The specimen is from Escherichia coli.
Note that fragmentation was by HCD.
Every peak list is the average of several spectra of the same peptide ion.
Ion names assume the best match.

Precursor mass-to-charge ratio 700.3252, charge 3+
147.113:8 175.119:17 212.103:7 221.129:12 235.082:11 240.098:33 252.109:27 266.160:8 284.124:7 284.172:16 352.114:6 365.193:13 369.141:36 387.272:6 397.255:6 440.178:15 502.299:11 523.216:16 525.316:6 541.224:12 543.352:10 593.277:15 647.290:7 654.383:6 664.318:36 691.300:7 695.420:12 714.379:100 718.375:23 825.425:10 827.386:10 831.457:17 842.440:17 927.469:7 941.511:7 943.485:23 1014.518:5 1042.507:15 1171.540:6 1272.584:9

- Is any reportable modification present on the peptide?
  Modifications to report: none.

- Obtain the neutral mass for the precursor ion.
  First m/z − 1.00728, then × 3: 2097.954 Da.

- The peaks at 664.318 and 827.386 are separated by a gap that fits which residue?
  The spacing comes out at 163.068. That corresponds to tyrosine (Y), residue mass 163.063.

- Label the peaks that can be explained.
  147.113: y1 +K; 284.172: y2 +H; 397.255: y3 +I; 525.316: y4 +Q; 695.420: y6 +GI; 927.469: y8 +CE; 1042.507: y9 +D; 1171.540: y10 +E; 1272.584: y11 +T; 252.109: b2 +NH; 365.193: b3 +I; 593.277: b6 +GGN; 664.318: b7 +A; 827.386: b8 +Y; 266.160: y2-H2O; 235.082: b2-NH3; 647.290: b7-NH3

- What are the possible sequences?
  * NHIGGNAYTEDCEGIQIHK, very strong, 99%

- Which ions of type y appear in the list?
  y1, y2, y3, y4, y6, y8, y9, y10 and y11.

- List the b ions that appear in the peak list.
  b2, b3, b6, b7 and b8.